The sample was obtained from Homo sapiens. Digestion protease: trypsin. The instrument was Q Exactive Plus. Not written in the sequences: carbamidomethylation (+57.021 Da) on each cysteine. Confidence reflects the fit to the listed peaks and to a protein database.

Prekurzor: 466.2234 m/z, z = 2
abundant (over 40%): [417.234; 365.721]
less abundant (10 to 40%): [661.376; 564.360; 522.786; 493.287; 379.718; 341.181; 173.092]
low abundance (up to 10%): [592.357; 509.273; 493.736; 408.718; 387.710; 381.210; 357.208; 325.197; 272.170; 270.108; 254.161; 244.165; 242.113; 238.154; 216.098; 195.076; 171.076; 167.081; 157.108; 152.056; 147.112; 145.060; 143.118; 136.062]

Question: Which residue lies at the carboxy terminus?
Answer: Residue: glycine (G).

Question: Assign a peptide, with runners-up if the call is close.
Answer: RPAPAVS(+79.97)PG
Confidence: 99%

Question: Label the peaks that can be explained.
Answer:
173.092,y2
242.113,y3-98
254.161,b2
325.197,b3
341.181,y4-98
379.718,b8-98^2
417.234,precursor-98^2
493.287,b5
509.273,y6-98
564.360,a6
592.357,b6
661.376,b7-98

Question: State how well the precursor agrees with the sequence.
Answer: By calculation the m/z is 466.2235, which means an error of -0.2 ppm.

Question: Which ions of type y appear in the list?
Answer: y2.